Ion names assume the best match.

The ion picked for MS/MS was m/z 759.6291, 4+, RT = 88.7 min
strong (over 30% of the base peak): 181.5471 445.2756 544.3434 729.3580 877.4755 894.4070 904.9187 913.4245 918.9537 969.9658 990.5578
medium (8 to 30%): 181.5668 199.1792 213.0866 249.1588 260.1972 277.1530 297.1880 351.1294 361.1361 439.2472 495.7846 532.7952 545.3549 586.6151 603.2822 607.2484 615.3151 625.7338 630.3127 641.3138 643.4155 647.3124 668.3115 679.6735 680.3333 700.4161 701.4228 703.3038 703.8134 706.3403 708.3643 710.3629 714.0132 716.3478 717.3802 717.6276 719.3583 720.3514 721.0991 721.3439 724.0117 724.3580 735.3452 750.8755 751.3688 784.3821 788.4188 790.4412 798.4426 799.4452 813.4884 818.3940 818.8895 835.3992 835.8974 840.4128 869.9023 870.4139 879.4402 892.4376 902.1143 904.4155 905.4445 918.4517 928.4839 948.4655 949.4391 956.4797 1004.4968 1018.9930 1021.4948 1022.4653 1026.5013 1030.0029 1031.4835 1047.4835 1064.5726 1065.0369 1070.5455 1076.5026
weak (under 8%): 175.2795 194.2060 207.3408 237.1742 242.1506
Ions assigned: 242.1506 b2, 260.1972 y2, 439.2472 y8^2, 445.2756 y4, 495.7846 y9^2, 544.3434 y5, 630.3127 b11^2, 643.4155 y6, 720.3514 b19^3, 724.3580 y13-H2O^2, 729.3580 b13^2, 790.4412 y7, 840.4128 y15^2, 877.4755 y8, 990.5578 y9, 1021.4948 y18^2
Interpretation: IQHSITAQDHQPTP[Oxidation]DSC[Carbamidomethyl]IISM[Oxidation]VVGQLK
Confidence in the match: unlikely, 30%
Other candidates: none in contention

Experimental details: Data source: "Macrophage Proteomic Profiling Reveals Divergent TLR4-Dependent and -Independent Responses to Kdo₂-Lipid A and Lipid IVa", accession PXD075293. The sample was sourced from Mus musculus. The sample: strain: immortalized bone-marrow-derived macrophages (iBMDM); material: cells; genotype: wild type; treatment: Pam3CSK4 priming then transfected Kdo2-lipid A (double stimulation); time: 6 h priming then 24 h transfection. For digestion, trypsin was used. Instrument: LTQ Orbitrap Elite; fragmentation: HCD.